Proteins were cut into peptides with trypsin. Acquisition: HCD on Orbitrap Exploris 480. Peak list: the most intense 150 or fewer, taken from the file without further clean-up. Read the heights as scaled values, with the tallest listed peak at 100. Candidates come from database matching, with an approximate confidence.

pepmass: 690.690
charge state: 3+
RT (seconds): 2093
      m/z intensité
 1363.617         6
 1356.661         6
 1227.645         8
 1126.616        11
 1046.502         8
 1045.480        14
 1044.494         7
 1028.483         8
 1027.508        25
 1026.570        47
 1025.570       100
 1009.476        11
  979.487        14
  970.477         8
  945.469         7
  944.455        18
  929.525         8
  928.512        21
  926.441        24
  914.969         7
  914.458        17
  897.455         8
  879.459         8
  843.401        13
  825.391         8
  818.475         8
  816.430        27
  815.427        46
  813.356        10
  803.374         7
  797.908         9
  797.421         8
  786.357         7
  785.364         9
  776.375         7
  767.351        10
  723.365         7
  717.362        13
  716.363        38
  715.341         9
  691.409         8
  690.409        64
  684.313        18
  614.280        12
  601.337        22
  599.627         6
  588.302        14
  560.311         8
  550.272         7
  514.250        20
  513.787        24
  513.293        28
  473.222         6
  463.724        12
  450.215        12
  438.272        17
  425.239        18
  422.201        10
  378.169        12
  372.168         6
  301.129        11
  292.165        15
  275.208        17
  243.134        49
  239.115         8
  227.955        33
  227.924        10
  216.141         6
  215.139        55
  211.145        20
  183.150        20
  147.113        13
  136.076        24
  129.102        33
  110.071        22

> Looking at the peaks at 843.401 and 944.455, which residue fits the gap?
The spacing of 101.054 matches threonine (T), whose residue mass is 101.048.

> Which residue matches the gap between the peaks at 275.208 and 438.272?
The match is tyrosine (Y): gap 163.064, residue mass 163.063.

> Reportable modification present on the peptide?
None.

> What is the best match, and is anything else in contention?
{"LEAYHTQTTPLVDYYKK": "confident, 99%"}

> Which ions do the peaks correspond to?
147.11 [y1] | 275.21 [y2] | 438.27 [y3] | 601.34 [y4] | 716.36 [y5] | 815.43 [y6] | 928.51 [y7] | 1025.57 [y8] | 513.29 [y8 2+] | 1126.62 [y9] | 1227.65 [y10] | 797.42 [y13 2+] | 914.46 [y15 2+] | 243.13 [b2] | 715.34 [b6] | 843.40 [b7] | 422.20 [b7 2+] | 944.46 [b8] | 1045.48 [b9] | 129.10 [y1-H2O] | 970.48 [y16-NH3 2+] | 825.39 [b7-H2O] | 926.44 [b8-H2O] | 463.72 [b8-H2O 2+] | 1028.48 [b9-NH3] | 514.25 [b9-H2O 2+] | 215.14 [a2] | 183.15 [internal-PL-CO] | 211.15 [internal-PL] | 239.12 [internal-HT] | 292.17 [internal-YK] | 301.13 [internal-YH] | 372.17 [internal-AYH] | 378.17 [internal-VDY] | 425.24 [internal-PLVD] | 588.30 [internal-PLVDY] | 110.07 [imm H] | 136.08 [imm Y] | 216.14 [a2 isotope] | 717.36 [y5 isotope] | 816.43 [y6 isotope] | 1026.57 [y8 isotope]